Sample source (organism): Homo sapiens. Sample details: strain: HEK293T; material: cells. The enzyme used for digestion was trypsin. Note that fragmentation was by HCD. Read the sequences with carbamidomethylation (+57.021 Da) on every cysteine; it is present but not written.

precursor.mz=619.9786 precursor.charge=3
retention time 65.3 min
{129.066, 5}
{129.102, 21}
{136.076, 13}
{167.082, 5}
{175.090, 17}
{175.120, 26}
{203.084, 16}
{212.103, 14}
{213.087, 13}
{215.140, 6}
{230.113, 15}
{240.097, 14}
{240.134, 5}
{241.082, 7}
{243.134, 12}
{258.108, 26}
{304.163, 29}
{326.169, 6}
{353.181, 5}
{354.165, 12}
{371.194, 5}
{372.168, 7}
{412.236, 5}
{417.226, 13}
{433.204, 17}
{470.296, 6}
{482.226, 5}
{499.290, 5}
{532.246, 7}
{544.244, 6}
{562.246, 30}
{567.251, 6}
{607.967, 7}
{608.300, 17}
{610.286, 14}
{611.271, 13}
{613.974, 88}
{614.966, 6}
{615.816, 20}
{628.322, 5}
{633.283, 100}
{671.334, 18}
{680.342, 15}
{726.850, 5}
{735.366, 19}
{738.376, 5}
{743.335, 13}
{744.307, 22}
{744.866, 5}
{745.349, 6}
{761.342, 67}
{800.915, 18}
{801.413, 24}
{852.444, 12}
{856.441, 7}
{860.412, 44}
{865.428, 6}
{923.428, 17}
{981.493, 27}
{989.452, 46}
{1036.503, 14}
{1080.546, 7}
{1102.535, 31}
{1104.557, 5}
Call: QEIEQKLEVQAEEER [99%]
Protein: Pinin (PNN, Q9H307)
Position in protein: 171-185
Organism: Homo sapiens
Observed mass: 1856.914 Da
Stretches of unproven order: E4-Q5
Peak assignments: 175.120 is y1 | 304.163 is y2 | 433.204 is y3 | 562.246 is y4 | 633.283 is y5 | 761.342 is y6 | 860.412 is y7 | 989.452 is y8 | 1102.535 is y9 | 615.816 is y10^2+ | 800.915 is y13^2+ | 865.428 is y14^2+ | 258.108 is b2 | 371.194 is b3 | 743.335 is y6-H2O | 744.307 is y6-NH3 | 372.168 is y6-H2O^2+ | 671.334 is y11-NH3^2+ | 735.366 is y12-H2O^2+ | 240.097 is b2-H2O | 241.082 is b2-NH3 | 353.181 is b3-H2O | 354.165 is b3-NH3 | 482.226 is b4-H2O | 610.286 is b5-H2O | 611.271 is b5-NH3 | 738.376 is b6-H2O | 852.444 is b7-NH3 | 981.493 is b8-NH3 | 1080.546 is b9-NH3 | 230.113 is a2 | 613.974 is parent-H2O^3+ | 215.140 is internal EI-CO | 243.134 is internal EI | 470.296 is internal KLEV | 499.290 is internal IEQK | 801.413 is y13^2+ isotope